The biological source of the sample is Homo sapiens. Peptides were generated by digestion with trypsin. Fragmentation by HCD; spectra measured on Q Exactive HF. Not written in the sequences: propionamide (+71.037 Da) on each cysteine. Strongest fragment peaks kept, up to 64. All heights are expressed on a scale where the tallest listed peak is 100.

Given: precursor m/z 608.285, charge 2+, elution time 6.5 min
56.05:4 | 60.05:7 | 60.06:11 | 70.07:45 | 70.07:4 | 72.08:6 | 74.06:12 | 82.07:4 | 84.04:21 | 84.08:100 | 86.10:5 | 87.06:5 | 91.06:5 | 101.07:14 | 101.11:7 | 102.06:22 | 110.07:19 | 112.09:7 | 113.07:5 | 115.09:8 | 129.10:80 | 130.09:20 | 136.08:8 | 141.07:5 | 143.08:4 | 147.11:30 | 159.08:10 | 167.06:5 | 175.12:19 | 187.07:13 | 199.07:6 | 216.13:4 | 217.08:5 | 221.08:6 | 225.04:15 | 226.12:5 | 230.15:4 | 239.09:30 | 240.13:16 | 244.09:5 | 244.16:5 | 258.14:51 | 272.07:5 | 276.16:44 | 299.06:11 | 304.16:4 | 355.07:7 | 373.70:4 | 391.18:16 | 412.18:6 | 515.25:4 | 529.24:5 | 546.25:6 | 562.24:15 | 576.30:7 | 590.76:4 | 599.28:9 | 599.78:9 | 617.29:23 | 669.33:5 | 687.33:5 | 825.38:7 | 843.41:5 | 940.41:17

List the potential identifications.
1) GEGERPAQN(deam)EK, probability 0.99

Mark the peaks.
147.11 (y1+); 276.16 (y2+); 391.18 (y3+); 687.33 (y6+); 515.25 (y9++); 187.07 (b2+); 244.09 (b3+); 529.24 (b5+); 825.38 (b8+); 940.41 (b9+); 129.10 (y1-H2O+); 130.09 (y1-NH3+); 258.14 (y2-H2O+); 159.08 (a2+); 599.28 (precursor-H2O++); 412.18 (int PAQN(deam)); 70.07 (imm(P)); 84.04 (imm(E-H2O)); 84.08 (imm(K-NH3)); 101.07 (imm(Q)); 101.11 (imm(K)); 102.06 (imm(E)); 112.09 (imm(R-NH3))

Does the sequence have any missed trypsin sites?
Missed sites: 0.